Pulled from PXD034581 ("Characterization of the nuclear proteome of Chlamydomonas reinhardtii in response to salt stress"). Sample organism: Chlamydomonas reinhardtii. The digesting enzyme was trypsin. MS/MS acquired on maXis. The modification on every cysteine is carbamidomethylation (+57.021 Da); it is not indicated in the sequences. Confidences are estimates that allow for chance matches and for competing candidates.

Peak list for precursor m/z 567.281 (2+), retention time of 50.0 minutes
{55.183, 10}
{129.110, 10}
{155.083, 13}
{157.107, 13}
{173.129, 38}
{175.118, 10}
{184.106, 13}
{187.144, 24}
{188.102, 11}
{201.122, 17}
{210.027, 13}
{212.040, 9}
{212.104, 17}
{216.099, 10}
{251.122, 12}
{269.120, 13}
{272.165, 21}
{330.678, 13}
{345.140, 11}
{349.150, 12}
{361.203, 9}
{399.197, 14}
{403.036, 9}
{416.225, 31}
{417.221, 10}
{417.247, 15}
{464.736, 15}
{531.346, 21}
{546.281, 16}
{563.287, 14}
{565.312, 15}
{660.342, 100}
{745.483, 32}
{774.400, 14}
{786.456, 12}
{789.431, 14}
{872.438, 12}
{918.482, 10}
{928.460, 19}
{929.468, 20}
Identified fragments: 175.118 y1; 417.247 y3; 789.431 y6; 918.482 y7; 216.099 b2; 345.140 b3; 188.102 a2
Call: NTELMQELR, 90%
Backbone bonds with an ion: 4 of 8; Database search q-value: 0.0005; From protein: Basal body protein 10 (BLD10, A8ID55); Protein positions: 1393-1401; Neutral mass: 1132.547 Da; Order not fixed by the main ion series: N1-T2, L4-Q6, E7-L8